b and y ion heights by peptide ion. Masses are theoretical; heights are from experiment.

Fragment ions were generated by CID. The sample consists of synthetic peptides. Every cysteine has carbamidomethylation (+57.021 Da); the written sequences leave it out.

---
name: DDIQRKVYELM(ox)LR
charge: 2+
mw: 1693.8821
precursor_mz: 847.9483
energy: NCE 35
masses: [288.203,344.145,428.238,435.238,470.252,472.204,509.769,534.299,548.323,574.291,612.350,628.305,630.833,676.379,677.365,704.350,732.921,756.400,760.893,790.435,840.428,855.468,939.497,1018.532,1067.592,1147.574,1223.693,1260.658,1351.751,1407.694,1464.836,1520.778]
heights: [0.01,0.01,0.01,0.01,0.01,0.01,0.01,0.01,0.09,0.01,0.01,0.05,0.01,0.02,0.02,0.01,1.00,0.03,0.02,0.48,0.02,0.01,0.04,0.02,0.06,0.15,0.01,0.02,0.01,0.01,0.01,0.02]
ion: ["y2","b3","b7 2+","y3","y7 2+","b4","b8 2+","y8 2+","y4","b9 2+","y9 2+","b5","b10 2+","y10 2+","y5","b11 2+","y11 2+","b6","b12 2+","y12 2+","y6","b7","y7","b8","y8","b9","y9","b10","y10","b11","y11","b12"]

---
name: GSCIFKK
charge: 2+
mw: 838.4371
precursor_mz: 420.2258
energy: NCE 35
masses: [145.061,147.113,268.184,275.208,305.091,347.173,348.199,391.715,422.276,535.360,565.244,693.339,695.391,782.423]
heights: [0.08,0.25,0.01,0.16,0.23,0.02,1.00,0.60,0.03,0.51,0.21,0.08,0.46,0.01]
ion: ["b2","y1","y4 2+","y2","b3","b6 2+","y5 2+","y6 2+","y3","y4","b5","b6","y5","y6"]

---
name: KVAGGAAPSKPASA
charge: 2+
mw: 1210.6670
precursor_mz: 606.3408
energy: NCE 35
masses: [228.171,248.124,299.208,329.182,345.177,356.229,400.219,413.251,428.730,457.241,473.272,482.782,484.288,492.759,518.301,542.293,555.325,560.304,561.817,652.378,657.357,728.394,739.410,799.431,856.452,867.505,913.474,984.511,1035.595,1083.579]
heights: [0.01,0.01,0.02,0.10,0.43,0.02,0.01,0.09,0.01,0.02,0.16,0.04,0.25,0.05,0.18,0.17,0.67,0.16,0.45,0.09,0.77,0.21,0.14,0.11,0.12,1.00,0.28,0.44,0.03,0.19]
ion: ["b2","y3","b3","y7 2+","y4","b4","y9 2+","b5","y10 2+","y11 2+","y5","b11 2+","b6","y12 2+","b12 2+","y13 2+","b7","y6","b13 2+","b8","y7","y8","b9","y9","y10","b10","y11","y12","b12","y13"]

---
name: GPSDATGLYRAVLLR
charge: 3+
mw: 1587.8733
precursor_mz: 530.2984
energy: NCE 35
masses: [155.081,175.119,201.147,242.114,286.200,288.203,357.140,364.250,401.287,428.178,445.782,500.355,502.324,509.751,530.835,545.270,571.393,581.359,586.247,594.804,616.877,651.346,674.391,699.331,707.888,717.907,727.494,862.394,890.557,1003.641,1018.495,1188.601]
heights: [0.03,0.01,0.01,0.03,0.01,0.01,0.07,0.02,0.02,0.04,0.07,0.02,0.04,0.03,0.01,0.01,0.04,0.51,0.01,0.01,0.38,0.01,0.40,0.01,0.01,1.00,0.01,0.01,0.01,0.01,0.01,0.01]
ion: ["b2","y1","y3 2+","b3","y5 2+","y2","b4","y6 2+","y3","b5","y7 2+","y4","y8 2+","b10 2+","y9 2+","b11 2+","y5","y10 2+","b7","b12 2+","y11 2+","b13 2+","y12 2+","b8","b14 2+","y13 2+","y6","b9","y7","y8","b10","b12"]